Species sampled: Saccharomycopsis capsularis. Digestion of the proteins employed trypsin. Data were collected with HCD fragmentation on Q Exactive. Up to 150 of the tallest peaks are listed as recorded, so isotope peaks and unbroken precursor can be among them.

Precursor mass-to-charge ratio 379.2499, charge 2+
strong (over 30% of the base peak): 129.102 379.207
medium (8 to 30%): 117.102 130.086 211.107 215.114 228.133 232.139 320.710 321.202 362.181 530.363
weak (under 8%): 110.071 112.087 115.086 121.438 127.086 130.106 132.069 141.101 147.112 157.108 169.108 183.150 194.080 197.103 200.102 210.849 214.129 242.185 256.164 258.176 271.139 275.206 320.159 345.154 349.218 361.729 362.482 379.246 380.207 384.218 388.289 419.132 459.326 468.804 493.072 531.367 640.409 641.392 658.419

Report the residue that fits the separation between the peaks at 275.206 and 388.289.
Measured gap 113.083 versus residue mass 113.084: a match to leucine or isoleucine (L/I).

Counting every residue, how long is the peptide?
A total of 7 residues.

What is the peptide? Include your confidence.
VQAALKK
Match confidence: very strong
Alternatives: none found

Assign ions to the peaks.
129.102: y1-18, 130.086: y1-17, 130.106: y1-18 iso1, 147.112: y1, 211.107: b2-17, 228.133: b2, 256.164: internal-AAL, 258.176: y2-17, 271.139: internal-QAA, 275.206: y2, 321.202: y6-17^2, 379.246: parent^2, 388.289: y3, 459.326: y4, 530.363: y5, 531.367: y5 iso1, 641.392: y6-17, 658.419: y6

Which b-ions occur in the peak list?
b2.

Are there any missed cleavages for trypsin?
Total missed: 1 (after K6).

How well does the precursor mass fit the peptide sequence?
With a calculated m/z of 379.2502, the error comes to -0.7 ppm.

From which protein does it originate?
Nascent polypeptide-associated complex subunit beta (DASC09_022510, A0AAV5QJR4, Saccharomycopsis crataegensis), residues 40 to 46.